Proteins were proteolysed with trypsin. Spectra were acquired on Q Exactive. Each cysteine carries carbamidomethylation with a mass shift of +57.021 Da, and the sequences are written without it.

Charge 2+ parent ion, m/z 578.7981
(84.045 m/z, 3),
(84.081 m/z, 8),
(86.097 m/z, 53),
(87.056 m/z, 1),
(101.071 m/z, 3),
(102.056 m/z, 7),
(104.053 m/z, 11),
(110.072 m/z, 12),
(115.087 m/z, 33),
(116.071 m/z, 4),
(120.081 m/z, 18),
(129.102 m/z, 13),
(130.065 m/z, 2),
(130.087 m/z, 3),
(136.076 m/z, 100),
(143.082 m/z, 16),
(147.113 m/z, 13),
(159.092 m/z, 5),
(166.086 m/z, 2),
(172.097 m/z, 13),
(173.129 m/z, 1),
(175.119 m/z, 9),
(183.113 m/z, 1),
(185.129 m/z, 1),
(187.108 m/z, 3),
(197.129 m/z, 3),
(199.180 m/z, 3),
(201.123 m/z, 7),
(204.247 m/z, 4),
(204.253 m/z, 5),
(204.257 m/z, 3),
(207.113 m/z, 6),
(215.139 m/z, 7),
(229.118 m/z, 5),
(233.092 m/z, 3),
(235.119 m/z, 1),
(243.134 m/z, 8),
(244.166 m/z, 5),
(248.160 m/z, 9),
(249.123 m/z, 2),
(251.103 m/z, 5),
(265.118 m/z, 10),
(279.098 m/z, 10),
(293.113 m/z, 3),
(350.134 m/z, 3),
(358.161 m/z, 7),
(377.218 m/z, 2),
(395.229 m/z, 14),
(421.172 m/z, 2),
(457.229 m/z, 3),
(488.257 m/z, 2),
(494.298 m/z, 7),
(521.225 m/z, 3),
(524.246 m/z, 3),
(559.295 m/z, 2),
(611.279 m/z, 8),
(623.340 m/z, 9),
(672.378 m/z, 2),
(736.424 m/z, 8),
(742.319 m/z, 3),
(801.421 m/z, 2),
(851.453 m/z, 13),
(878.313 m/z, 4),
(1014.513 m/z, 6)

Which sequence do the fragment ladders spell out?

Precursor: m/z 578.7981; charge: 2+; neutral mass: 1155.582 Da.

Stepping through the y ions from the C-terminus, beginning from water plus a proton (19.018):
y1 147.113: +128.095 = K
y2 248.160: +101.047 = T
y3 395.229: +147.069 = F
y4 494.298: +99.069 = V
y5 623.340: +129.042 = E
y6 736.424: +113.084 = L/I
y7 851.453: +115.029 = D
y8 1014.513: +163.060 = Y
Subtract the last y ion from the whole peptide (MH+): 142.08 = a mass that would fit A + A

b series, N-terminal residue first, counted from a proton (1.007):
b2 143.082: +142.075 = a mass that would fit A + A
b4 421.172: +278.090 = possibly D + Y, or F + M, or M + M(+15.99) (order not shown)

These steps get as far as [gap 142.075]YDLEVFTK, leaving the gaps open. Any L could be I.

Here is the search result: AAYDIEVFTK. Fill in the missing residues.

Gap 142.075 -> AA (142.074)
Its calculated mass is 1155.581 Da, and the precursor gives 1155.582.

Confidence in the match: 0.99
Ion assignments:
* 84.05 = imm E-H2O
* 84.08 = imm K-NH3
* 86.10 = imm L/I
* 102.06 = imm E
* 115.09 = a2
* 120.08 = imm F
* 129.10 = y1-H2O
* 130.09 = y1-NH3
* 136.08 = imm Y
* 143.08 = b2
* 147.11 = y1
* 201.12 = int. DI-CO
* 215.14 = int. IE-CO
* 229.12 = int. DI
* 243.13 = int. IE
* 248.16 = y2
* 249.12 = int. FT
* 251.10 = int. YD-CO
* 279.10 = int. YD
* 350.13 = int. AYD
* 358.16 = int. DIE
* 377.22 = y3-H2O
* 395.23 = y3
* 421.17 = b4
* 457.23 = int. DIEV
* 494.30 = y4
* 521.23 = int. YDIE
* 623.34 = y5
* 736.42 = y6
* 851.45 = y7
* 1014.51 = y8